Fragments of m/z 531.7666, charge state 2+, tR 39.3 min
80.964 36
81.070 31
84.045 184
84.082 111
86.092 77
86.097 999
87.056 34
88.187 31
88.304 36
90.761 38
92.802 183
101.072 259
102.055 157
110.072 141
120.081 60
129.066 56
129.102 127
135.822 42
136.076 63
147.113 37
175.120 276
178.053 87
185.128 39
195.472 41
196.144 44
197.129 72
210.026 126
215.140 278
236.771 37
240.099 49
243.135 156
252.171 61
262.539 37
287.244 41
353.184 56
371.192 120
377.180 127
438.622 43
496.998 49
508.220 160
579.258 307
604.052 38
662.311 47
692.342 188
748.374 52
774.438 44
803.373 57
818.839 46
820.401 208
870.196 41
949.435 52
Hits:
1) LEQIAMSDR (prob. 0.99)
Calculated monoisotopic mass: 1061.5175 Da
Matched intensity: 64%
Bond coverage: 7 of 8
Peptide ends: one end was not made by the enzyme
Stretches of unproven order: S7-D8
Fragment ions: imm(E-H2O) at 84.045, imm(L/I) at 86.097, imm(Q) at 101.072, imm(E) at 102.055, y(1) at 175.120, int. IA at 185.128, a(2) at 215.140, b(2) at 243.135, b(3)-H2O at 353.184, b(3) at 371.192, y(3) at 377.180, y(4) at 508.220, y(5) at 579.258, y(6) at 692.342, y(7)-NH3 at 803.373, y(7) at 820.401, y(8) at 949.435

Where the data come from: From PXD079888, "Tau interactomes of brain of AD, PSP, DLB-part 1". Organism: Homo sapiens. Sample details: material: postmortem brain; clinical group: dementia with Lewy bodies; treatment: pull-down with T18 anti-misfolded tau antibody. Digested with trypsin. The mass spectrometer used was Q Exactive, with HCD as the fragmentation method.